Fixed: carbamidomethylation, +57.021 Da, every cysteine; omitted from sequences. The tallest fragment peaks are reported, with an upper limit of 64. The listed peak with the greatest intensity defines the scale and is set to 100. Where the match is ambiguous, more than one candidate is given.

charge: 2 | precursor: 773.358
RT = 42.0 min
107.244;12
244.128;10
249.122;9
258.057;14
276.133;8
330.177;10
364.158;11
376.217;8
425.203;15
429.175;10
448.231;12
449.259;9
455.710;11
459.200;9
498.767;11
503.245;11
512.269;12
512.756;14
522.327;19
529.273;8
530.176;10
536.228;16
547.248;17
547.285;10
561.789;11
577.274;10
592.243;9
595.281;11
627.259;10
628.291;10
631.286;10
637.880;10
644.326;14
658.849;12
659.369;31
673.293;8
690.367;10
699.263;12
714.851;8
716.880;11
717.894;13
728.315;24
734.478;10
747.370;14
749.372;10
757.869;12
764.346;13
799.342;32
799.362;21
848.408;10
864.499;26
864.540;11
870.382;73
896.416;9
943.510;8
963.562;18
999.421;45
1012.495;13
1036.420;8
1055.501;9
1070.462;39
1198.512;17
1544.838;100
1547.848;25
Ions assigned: int(AAT) 244.128, int(FGA) 276.133, b_3-H2O 330.177, y_3 425.203, b_6-H2O 529.273, b_6 547.285, y_5 627.259, y_13++ 673.293, y_6 728.315, b_8 747.370, prec-H2O++ 764.346, y_7 799.342, y_8 870.382, y_9 999.421, y_10 1070.462, y_12 1198.512
Peptide candidates:
1) VTFGAAEAATSDDYK (confidence 99%)
Mods: none | Elemental formula: C67H100N16O26

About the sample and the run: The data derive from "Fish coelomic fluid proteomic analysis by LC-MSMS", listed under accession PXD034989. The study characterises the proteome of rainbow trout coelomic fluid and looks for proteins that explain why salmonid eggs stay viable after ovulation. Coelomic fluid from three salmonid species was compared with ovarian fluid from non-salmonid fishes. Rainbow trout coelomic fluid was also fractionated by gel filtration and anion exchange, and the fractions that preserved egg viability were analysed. Digestion protease: trypsin. Instrument for these spectra: timsTOF Pro.